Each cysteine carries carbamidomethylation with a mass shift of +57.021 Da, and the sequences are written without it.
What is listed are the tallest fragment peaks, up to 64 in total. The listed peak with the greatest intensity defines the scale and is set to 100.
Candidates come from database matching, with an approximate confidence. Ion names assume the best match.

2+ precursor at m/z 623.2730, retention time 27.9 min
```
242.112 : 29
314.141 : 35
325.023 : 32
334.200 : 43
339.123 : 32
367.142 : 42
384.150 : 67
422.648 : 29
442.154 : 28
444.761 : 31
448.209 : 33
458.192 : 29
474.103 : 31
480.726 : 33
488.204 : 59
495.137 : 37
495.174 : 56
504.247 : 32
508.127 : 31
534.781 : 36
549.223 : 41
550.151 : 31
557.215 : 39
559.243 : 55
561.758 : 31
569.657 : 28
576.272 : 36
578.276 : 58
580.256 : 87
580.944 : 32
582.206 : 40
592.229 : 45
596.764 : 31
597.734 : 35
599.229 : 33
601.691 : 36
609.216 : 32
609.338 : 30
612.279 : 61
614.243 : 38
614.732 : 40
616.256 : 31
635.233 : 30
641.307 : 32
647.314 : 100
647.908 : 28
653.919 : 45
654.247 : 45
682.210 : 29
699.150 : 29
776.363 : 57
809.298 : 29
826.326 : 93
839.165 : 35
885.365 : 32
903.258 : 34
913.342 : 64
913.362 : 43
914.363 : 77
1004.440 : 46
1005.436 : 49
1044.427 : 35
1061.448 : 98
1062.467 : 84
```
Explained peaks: 576.27 = y4, 647.31 = y5 +A, 1004.44 = y8 +DNQ, 1061.45 = y9 +G, 242.11 = b3 +SPG, 913.36 = b9, 559.24 = y4-NH3, 1044.43 = y9-NH3, 582.21 = b6-NH3, 885.37 = a9, 1005.44 = y8+i
Assignment: SPGDNQAQDWK, 99%
Modified residues: none; Molecular formula: C52H76N16O20; Mass error: -8.6 ppm; Matched intensity: 20%; Bond coverage: 5 of 10; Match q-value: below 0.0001; Observed mass: 1244.531 Da; Specificity: one end was not made by the enzyme; Stretches of unproven order: S1-P2, D4-Q6, Q8-D9, W10-K11

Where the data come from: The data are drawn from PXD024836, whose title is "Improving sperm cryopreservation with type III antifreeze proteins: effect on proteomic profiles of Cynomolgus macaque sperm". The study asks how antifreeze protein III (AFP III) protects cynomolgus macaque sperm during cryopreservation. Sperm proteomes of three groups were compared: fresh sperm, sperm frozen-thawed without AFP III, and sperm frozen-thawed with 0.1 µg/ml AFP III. Experimental condition: organism: Macaca fascicularis; material: sperm. The protease here was trypsin. The spectra were recorded on timsTOF Pro.